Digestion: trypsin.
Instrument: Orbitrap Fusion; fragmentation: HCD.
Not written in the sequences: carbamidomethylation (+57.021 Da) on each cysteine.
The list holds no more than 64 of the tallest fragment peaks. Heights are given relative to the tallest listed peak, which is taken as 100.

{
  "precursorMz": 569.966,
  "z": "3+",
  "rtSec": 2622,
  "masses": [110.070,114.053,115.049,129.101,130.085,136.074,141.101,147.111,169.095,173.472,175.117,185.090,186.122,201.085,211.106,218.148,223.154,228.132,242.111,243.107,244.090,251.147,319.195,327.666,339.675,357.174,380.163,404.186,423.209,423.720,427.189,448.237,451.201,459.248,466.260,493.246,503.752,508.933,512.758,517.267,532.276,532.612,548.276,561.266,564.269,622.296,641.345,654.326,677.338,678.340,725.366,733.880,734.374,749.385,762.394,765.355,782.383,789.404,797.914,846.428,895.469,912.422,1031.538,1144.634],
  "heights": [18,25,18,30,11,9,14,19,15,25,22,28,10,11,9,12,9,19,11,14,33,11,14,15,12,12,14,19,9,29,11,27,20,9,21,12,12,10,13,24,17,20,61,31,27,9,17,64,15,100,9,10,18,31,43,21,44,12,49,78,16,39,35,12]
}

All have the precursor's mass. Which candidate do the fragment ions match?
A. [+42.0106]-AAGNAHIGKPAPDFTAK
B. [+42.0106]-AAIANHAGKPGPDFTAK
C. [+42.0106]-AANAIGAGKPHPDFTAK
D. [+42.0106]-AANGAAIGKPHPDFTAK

A; [+42.0106]-AAGNAHIGKPAPDFTAK.

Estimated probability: 0.99
Fragment ions:
110.070 → immonium H
114.053 → b(1)
129.101 → y(1)-H2O
130.085 → y(1)-NH3
141.101 → int. PA-CO
147.111 → y(1)
169.095 → int. PA
185.090 → b(2)
186.122 → int. GK
218.148 → y(2)
223.154 → int. HI-CO
242.111 → b(3)
243.107 → int. AGN
251.147 → int. HI
319.195 → y(3)
339.675 → y(6)++
380.163 → int. GNAH
423.209 → b(9)-NH3++
423.720 → y(8)++
427.189 → b(5)
466.260 → y(4)
532.276 → y(16)+++
532.612 → y(16)+++ 13C
564.269 → y(5)-NH3
641.345 → y(12)++
677.338 → b(7)
678.340 → y(6)
725.366 → y(14)-NH3++
733.880 → y(14)++
749.385 → y(7)
762.394 → y(15)++
789.404 → y(16)-NH3++
797.914 → y(16)++
846.428 → y(8)
1031.538 → y(10)
1144.634 → y(11)